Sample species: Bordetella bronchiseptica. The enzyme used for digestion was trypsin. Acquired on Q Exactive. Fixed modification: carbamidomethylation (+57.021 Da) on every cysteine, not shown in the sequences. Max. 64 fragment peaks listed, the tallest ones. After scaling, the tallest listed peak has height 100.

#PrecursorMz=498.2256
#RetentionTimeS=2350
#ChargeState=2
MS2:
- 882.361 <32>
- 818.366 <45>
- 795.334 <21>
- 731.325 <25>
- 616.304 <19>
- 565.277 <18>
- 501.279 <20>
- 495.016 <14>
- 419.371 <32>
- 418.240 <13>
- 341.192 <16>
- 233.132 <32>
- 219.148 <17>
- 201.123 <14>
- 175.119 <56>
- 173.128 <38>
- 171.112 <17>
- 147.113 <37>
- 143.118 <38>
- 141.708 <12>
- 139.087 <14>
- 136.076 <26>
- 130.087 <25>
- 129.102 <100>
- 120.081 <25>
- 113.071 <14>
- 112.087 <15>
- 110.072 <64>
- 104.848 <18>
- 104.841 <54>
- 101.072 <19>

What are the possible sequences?
#1 LSDDM(ox)GVSR	0.99

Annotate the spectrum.
175.119 → y(1)
818.366 → y(8)-CH4SO
173.128 → a(2)
882.361 → y(8)
795.334 → y(7)
501.279 → y(5)-CH4SO
616.304 → y(6)-CH4SO
565.277 → y(5)
112.087 → R-NH3 immonium
201.123 → b(2)
418.240 → y(4)

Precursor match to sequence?
The calculated m/z equals 498.2268; accordingly, the error equals -2.3 ppm.